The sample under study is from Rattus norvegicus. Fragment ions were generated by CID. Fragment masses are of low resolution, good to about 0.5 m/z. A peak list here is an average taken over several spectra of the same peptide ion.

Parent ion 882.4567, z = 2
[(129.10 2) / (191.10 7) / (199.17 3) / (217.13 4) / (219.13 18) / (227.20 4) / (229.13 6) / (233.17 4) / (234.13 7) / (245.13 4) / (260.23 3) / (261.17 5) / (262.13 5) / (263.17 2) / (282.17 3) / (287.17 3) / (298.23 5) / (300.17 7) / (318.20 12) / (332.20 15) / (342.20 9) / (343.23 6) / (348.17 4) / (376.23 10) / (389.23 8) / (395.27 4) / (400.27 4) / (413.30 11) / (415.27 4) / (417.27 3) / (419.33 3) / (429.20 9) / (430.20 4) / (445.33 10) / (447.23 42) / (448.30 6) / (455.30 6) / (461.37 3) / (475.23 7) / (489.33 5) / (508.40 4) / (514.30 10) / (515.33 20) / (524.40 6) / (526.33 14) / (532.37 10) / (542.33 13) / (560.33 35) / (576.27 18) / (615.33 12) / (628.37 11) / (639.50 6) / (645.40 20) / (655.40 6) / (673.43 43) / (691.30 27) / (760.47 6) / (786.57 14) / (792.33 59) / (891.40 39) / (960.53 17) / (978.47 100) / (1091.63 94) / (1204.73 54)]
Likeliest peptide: AFLDLLLSVTDEEGNK, probability 99%
PTMs: none | Formula: C78H126N18O28 | Monoisotopic mass: 1762.8989 Da | Protein match: Cytochrome P450 4V2 (Cyp4v2, A2RRT9) | Residues: 298-313 | Order not shown by the fragments: A1-F2, D4-L5, N15-K16
Assignments:
- 261.17: y2
- 318.20: y3
- 576.27: y5
- 691.30: y6
- 792.33: y7
- 891.40: y8
- 978.47: y9
- 1091.63: y10
- 1204.73: y11
- 219.13: b2
- 332.20: b3
- 560.33: b5
- 673.43: b6
- 786.57: b7
- 129.10: y1-18
- 300.17: y3-18
- 960.53: y9-18
- 542.33: b5-18
- 655.40: b6-18
- 191.10: a2
- 419.33: a4
- 532.37: a5
- 645.40: a6
- 429.20: b4-18 or y4-18
- 447.23: y4 or b4